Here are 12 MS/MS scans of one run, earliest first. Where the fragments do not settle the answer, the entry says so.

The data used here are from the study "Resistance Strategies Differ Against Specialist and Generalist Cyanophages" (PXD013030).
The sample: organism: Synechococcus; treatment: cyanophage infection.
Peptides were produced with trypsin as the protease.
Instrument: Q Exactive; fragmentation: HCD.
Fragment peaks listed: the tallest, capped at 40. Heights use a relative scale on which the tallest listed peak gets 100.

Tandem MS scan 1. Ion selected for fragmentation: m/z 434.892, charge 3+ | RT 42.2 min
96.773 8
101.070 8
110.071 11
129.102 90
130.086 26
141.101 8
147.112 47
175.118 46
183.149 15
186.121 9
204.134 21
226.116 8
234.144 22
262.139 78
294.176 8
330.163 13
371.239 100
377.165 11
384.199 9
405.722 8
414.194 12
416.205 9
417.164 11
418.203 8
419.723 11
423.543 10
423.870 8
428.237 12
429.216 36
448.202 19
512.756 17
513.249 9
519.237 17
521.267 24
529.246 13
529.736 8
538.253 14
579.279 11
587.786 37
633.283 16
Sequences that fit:
1. KVEK[Carbamidomethyl]QNAADDK (low, 60%)
2. KVE[Carbamidomethyl]KQNAADDK (very low, 15%)
Same sequence; the site is what is uncertain.
Ions assigned for the first candidate: 147.112 = y1+; 262.139 = y2+; 377.165 = y3+; 448.202 = y4+; 519.237 = y5+; 633.283 = y6+; 538.253 = y9++; 587.786 = y10++; 428.237 = b7++; 521.267 = b9++; 129.102 = y1-H2O+; 130.086 = y1-NH3+; 529.246 = y9-H2O++; 529.736 = y9-NH3++; 419.723 = b7-NH3++; 512.756 = b9-NH3++; 429.216 = precursor-NH3+++; 101.070 = imm. Q

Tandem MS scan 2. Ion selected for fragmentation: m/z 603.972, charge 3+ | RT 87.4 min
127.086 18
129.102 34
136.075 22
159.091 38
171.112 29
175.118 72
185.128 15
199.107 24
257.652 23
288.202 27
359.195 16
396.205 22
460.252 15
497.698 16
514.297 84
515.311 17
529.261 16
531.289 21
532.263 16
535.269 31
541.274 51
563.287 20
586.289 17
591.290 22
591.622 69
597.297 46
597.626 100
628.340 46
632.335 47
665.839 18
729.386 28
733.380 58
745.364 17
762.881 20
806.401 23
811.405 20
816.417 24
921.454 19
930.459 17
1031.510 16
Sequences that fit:
1. WPGHSVTATHTTAVADR picked at isotope +3 (high, 90%)
Molecular formula: C78H119N25O25
Order not shown by the fragments: W1-H10, V14-D16
Ions assigned: 175.118 = y1+; 460.252 = y4+; 531.289 = y5+; 632.335 = y6+; 733.380 = y7+; 563.287 = y11-H2O++; 597.297 = precursor-NH3+++; 359.195 = int. SVTA; 159.091 = imm. W; 597.626 = precursor-NH3+++ M+1

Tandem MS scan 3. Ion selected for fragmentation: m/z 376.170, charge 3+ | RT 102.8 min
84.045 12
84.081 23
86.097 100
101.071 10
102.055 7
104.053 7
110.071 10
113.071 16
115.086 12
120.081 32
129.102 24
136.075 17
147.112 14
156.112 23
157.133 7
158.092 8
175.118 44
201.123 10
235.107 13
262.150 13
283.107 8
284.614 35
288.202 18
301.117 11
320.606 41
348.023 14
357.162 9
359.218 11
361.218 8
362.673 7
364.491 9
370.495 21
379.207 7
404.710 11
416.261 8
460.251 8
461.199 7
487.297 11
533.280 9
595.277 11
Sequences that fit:
1. GMQVADAQLR with a calcium ion in place of two protons (+37.947 Da); the site is not settled (low, 40%)
Ions assigned: 175.118 = y1+; 288.202 = y2+; 416.261 = y3+; 487.297 = y4+; 357.162 = y9+++; 158.092 = y1-NH3+; 370.495 = precursor-NH3+++; 84.045 = imm. Q-NH3; 86.097 = imm. L/I; 101.071 = imm. Q; 104.053 = imm. M

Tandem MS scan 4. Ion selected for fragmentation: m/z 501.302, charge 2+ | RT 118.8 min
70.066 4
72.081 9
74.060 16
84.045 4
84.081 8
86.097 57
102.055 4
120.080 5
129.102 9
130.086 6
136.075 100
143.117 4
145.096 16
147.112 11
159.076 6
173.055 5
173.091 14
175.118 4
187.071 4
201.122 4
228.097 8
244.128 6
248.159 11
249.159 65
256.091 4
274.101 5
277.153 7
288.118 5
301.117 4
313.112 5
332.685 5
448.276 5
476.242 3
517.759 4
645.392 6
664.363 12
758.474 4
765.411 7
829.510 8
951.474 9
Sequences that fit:
1. TAAITNVLAK (moderate, 80%)
Ions assigned: 147.112 = y1+; 645.392 = y6+; 758.474 = y7+; 829.510 = y8+; 173.091 = b2+; 244.128 = b3+; 129.102 = y1-H2O+; 130.086 = y1-NH3+; 201.122 = y2-NH3+; 74.060 = a1+; 145.096 = a2+; 72.081 = imm. V; 84.081 = imm. K-NH3; 86.097 = imm. L/I

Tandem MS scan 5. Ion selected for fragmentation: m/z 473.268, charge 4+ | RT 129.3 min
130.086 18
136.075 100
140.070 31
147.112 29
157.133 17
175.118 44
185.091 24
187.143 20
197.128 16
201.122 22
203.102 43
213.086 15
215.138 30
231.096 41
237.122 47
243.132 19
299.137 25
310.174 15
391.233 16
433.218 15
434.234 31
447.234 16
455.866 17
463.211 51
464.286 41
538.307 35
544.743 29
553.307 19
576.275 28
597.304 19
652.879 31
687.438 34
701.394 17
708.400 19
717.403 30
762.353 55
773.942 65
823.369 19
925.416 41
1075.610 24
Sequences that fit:
1. LTELETKPK[Carbamidomethyl]VFETGIK (very low, 25%)
2. LTELETKPKVFE[Carbamidomethyl]TGIK (very low, 5%)
Same sequence; the site is what is uncertain.
Ions assigned for the first candidate: 147.112 = y1+; 1075.610 = y9+; 538.307 = y9++; 652.879 = y11++; 717.403 = y12++; 773.942 = y13++; 215.138 = b2+; 130.086 = y1-NH3+; 201.122 = y4-NH3++; 708.400 = y12-H2O++; 197.128 = b2-H2O+; 187.143 = a2+

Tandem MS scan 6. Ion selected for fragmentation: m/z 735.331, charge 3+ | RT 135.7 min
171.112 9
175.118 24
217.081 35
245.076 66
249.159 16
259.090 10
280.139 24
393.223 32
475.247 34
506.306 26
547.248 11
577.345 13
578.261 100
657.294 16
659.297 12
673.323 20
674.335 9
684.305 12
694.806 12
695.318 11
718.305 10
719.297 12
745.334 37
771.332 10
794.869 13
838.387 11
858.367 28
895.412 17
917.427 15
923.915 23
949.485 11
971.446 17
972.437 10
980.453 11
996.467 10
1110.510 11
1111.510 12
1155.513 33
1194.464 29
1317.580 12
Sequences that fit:
1. DELGNSVTASGW[Oxidation]LSSHAEGDR (moderate, 70%)
Ions assigned: 175.118 = y1+; 547.248 = y5+; 684.305 = y6+; 771.332 = y7+; 858.367 = y8+; 971.446 = y9+; 1317.580 = y12+; 659.297 = y12++; 694.806 = y13++; 745.334 = y14++; 794.869 = y15++; 838.387 = y16++; 895.412 = y17++; 923.915 = y18++; 980.453 = y19++; 245.076 = b2+; 1155.513 = y10-H2O+; 578.261 = y10-H2O++; 217.081 = a2+; 171.112 = int. LG

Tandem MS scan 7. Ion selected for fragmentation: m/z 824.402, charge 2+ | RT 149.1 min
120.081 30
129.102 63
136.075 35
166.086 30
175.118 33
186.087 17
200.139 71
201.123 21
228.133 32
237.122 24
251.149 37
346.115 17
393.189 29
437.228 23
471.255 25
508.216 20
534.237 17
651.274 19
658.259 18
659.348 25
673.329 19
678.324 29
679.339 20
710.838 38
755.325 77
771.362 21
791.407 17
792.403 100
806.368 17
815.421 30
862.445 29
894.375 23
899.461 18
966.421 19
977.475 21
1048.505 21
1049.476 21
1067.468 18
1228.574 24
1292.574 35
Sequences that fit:
1. [Carbamidomethyl]-GLKDEADALAVDAM[Oxidation]R (moderate, 70%)
Ions assigned: 175.118 = y1+; 393.189 = y3+; 508.216 = y4+; 678.324 = y6+; 791.407 = y7+; 862.445 = y8+; 977.475 = y9+; 1048.505 = y10+; 1292.574 = y12+; 710.838 = y13++; 228.133 = b2+; 471.255 = b4+; 1228.574 = y12-CH4SO+; 200.139 = a2+; 792.403 = precursor-CH4SO++

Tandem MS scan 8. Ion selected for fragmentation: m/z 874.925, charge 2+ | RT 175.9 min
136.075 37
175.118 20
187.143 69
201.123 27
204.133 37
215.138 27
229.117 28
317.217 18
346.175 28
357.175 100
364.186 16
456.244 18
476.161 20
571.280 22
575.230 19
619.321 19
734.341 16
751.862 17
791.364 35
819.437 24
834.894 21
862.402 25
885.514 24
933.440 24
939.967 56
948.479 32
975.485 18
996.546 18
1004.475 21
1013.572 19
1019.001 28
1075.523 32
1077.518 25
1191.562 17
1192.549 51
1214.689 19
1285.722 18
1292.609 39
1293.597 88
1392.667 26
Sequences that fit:
1. VEQVTNDE[Carbamidomethyl]SIAM[Oxidation]ALR (very low, 20%)
2. VEQVTND[Carbamidomethyl]ESIAM[Oxidation]ALR (very low, 15%)
Same sequence; the site is what is uncertain.
Ions assigned for the first candidate: 175.118 = y1+; 1192.549 = y10+; 1293.597 = y11+; 1392.667 = y12+; 229.117 = b2+; 357.175 = b3+; 456.244 = b4+; 751.862 = y13-H2O++; 201.123 = a2+

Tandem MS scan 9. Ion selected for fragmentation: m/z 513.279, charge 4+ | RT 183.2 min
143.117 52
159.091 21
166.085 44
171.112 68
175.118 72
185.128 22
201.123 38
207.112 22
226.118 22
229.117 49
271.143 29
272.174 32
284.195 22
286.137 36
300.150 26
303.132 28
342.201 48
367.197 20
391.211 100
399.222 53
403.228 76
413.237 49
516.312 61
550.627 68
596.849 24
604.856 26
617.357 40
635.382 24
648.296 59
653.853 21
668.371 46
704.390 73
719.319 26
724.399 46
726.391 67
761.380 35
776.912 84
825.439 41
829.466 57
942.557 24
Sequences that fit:
1. LGIDPTGSN[Deamidated]IHLGHSILFR picked at isotope +2 (high, 90%)
Molecular formula: C92H146N26O27
Order not shown by the fragments: L1-G2, G7-N9, I10-H11, G13-H14, S15-F18
Ions assigned: 175.118 = y1+; 635.382 = y5+; 829.466 = y7+; 942.557 = y8+; 596.849 = y10++; 726.391 = y13++; 776.912 = y14++; 825.439 = y15++; 550.627 = y15+++; 171.112 = b2+; 284.195 = b3+; 399.222 = b4+; 143.117 = a2+; 286.137 = int. GID

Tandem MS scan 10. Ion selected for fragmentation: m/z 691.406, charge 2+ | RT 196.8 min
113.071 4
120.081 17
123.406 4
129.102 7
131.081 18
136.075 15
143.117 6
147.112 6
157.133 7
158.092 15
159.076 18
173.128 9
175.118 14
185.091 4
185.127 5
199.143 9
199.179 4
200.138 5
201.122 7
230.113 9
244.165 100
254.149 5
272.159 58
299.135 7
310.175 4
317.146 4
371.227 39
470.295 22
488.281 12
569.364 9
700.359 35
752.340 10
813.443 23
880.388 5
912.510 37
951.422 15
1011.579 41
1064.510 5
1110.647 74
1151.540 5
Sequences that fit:
1. [Carbamidomethyl]-TIVVVLPDLAER (high, 85%)
Molecular formula: C62H108N16O19
Order not shown by the fragments: P7-D8, L9-E11
Ions assigned: 175.118 = y1+; 488.281 = y4+; 700.359 = y6+; 813.443 = y7+; 912.510 = y8+; 1011.579 = y9+; 1110.647 = y10+; 159.076 = b1+; 272.159 = b2+; 371.227 = b3+; 470.295 = b4+; 569.364 = b5+; 158.092 = y1-NH3+; 254.149 = b2-H2O+; 131.081 = a1+; 244.165 = a2+; 157.133 = int. LA-CO; 185.127 = int. LA; 199.143 = int. VV

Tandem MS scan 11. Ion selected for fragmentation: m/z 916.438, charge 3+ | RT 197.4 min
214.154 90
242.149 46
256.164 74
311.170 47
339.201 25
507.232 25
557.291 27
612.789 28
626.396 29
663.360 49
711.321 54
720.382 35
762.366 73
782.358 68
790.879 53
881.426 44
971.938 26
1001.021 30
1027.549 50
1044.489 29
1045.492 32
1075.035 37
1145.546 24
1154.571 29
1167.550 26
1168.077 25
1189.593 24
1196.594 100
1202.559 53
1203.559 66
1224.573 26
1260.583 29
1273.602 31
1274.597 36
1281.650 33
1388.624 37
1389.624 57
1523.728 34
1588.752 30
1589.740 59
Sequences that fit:
1. LSIASADRWSDPM[Oxidation]PTTATTFEEFR picked at isotope +2 (very low, 30%)
2. LSIASADRW[Oxidation]SDPMPTTATTFEEFR picked at isotope +2 (very low, 10%)
Same sequence; the site is what is uncertain.
Ions assigned for the first candidate: 1044.489 = y17++; 1202.559 = b11+; 1203.559 = b22-H2O++

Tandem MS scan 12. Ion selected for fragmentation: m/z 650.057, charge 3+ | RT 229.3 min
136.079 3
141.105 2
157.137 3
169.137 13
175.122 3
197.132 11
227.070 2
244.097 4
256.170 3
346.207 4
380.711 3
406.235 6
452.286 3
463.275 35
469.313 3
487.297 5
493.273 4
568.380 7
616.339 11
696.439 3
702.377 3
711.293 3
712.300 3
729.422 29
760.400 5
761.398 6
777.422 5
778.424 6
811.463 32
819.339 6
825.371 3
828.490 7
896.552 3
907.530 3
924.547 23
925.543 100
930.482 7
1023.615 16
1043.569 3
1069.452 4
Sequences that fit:
1. K[Carbamidomethyl]IGLVQDLVPVLEQIAR (low, 50%)
2. [Carbamidomethyl]-KIGLVQDLVPVLEQIAR (very low, 20%)
Same sequence; the site is what is uncertain.
Ions assigned for the first candidate: 487.297 = y4+; 616.339 = y5+; 729.422 = y6+; 828.490 = y7+; 925.543 = y8+; 463.275 = y8++; 469.313 = b4+; 568.380 = b5+; 696.439 = b6+; 811.463 = b7+; 406.235 = b7++; 924.547 = b8+; 1023.615 = b9+; 452.286 = b4-NH3+; 896.552 = a8+